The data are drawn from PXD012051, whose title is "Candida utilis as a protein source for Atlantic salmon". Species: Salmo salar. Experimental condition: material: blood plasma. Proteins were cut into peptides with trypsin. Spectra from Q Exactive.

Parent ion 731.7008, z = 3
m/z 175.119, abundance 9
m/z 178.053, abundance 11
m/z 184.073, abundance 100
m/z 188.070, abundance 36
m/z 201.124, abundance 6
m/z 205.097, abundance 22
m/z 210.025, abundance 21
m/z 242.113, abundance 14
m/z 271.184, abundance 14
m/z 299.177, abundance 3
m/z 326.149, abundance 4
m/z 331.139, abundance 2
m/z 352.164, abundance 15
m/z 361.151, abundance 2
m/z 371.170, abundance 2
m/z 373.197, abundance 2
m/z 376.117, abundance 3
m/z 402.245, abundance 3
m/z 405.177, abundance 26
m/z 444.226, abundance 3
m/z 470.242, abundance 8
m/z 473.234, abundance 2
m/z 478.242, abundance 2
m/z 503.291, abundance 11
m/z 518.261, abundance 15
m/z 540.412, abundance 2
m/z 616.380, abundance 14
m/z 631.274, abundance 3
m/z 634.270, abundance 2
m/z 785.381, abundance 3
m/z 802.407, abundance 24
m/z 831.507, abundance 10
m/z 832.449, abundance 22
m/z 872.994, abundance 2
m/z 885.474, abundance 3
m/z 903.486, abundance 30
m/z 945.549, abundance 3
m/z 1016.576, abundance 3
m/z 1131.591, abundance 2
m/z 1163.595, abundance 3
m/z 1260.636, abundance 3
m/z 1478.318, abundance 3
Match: [Delta:H(2)C(2)]-TNYIVNAMEDIATDITLNR
Reliability: good, 85%
Modifications: an acetaldehyde adduct on the N-terminus | Calculated monoisotopic mass: 2192.0783 Da | Precursor error: +1.0 ppm | Matched intensity: 40% | Backbone bonds with an ion: 13 of 18 | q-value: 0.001 | Precursor neutral mass: 2192.081 Da
Peak labels:
| m/z | ion |
|---|---|
| 903.486 | y8 |
| 405.177 | b3 |
| 802.407 | b7 |
| 832.449 | y7 |
| 518.261 | b4 |
| 616.380 | y5 |
| 242.113 | b2 |
| 503.291 | y4 |
| 175.119 | y1 |
| 376.117 | internal MED |
| 785.381 | b7-NH3 |
| 885.474 | y8-H2O |
| 402.245 | y3 |
| 1016.576 | y9 |
| 1260.636 | y11 |
| 1131.591 | y10 |